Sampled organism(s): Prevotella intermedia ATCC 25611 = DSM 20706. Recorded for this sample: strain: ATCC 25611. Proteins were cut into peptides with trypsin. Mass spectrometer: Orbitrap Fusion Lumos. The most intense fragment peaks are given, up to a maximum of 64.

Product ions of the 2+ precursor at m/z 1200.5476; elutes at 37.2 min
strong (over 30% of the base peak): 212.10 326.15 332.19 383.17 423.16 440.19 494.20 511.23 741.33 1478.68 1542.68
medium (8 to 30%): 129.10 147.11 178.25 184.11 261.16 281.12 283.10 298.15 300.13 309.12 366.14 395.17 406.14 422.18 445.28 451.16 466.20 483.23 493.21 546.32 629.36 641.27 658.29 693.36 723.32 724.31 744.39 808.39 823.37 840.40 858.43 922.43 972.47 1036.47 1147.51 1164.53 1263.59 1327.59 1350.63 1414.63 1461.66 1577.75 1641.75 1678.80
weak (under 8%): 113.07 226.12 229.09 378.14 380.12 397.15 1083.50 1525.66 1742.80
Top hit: [+26.0157]-NANGGAFTVGASYQNNDM[+15.9949]TIANK
Estimated confidence: low
Ions assigned:
147.11 → y1
261.16 → y2
332.19 → y3
445.28 → y4
546.32 → y5
693.36 → y6
808.39 → y7
922.43 → y8
1036.47 → y9
1164.53 → y10
1327.59 → y11
1414.63 → y12
1542.68 → y14
1641.75 → y15
1742.80 → y16
212.10 → b2
326.15 → b3
383.17 → b4
440.19 → b5
511.23 → b6
658.29 → b7
129.10 → y1-H2O
629.36 → y6-CH4SO
744.39 → y7-CH4SO
858.43 → y8-CH4SO
972.47 → y9-CH4SO
1147.51 → y10-NH3
1263.59 → y11-CH4SO
1350.63 → y12-CH4SO
1478.68 → y14-CH4SO
1525.66 → y14-NH3
1577.75 → y15-CH4SO
1678.80 → y16-CH4SO
309.12 → b3-NH3
366.14 → b4-NH3
422.18 → b5-H2O
423.16 → b5-NH3
493.21 → b6-H2O
494.20 → b6-NH3
641.27 → b7-NH3
741.33 → b8-H2O
840.40 → b9-H2O
113.07 → a1
184.11 → a2
298.15 → a3
483.23 → a6
229.09 → int. NN
300.13 → int. ANGG